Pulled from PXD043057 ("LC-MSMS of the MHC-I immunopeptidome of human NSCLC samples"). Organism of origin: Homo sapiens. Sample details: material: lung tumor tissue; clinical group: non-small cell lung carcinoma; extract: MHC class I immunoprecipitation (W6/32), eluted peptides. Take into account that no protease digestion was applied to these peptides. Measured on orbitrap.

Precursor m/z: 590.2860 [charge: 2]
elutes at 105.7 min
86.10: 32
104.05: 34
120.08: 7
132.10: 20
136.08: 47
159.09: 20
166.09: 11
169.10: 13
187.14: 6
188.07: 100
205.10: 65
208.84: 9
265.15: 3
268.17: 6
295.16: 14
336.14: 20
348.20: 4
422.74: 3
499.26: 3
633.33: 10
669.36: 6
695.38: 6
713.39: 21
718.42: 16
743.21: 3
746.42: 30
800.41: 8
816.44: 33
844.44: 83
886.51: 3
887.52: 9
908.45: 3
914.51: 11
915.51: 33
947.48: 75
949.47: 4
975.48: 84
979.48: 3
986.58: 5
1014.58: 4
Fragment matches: L/I immonium (86.10), M immonium (104.05), W immonium (159.09), y1 (205.10), y2 (336.14), b7-H2O(2+) (348.20), b5 (499.26), b7-H2O (695.38), b7 (713.39), a8 (816.44), b8 (844.44), y7 (908.45), a9 (947.48), b9 (975.48), y8 (979.48)
First choice: [+42.0106]-ASAARLTMMW, confident, 99%
Modified residues: acetylation on the N-terminus
Calculated monoisotopic mass: 1178.5576 Da
Intensity explained: 56%
Bond coverage: 6 of 9
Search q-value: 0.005
Measured neutral mass: 1178.557 Da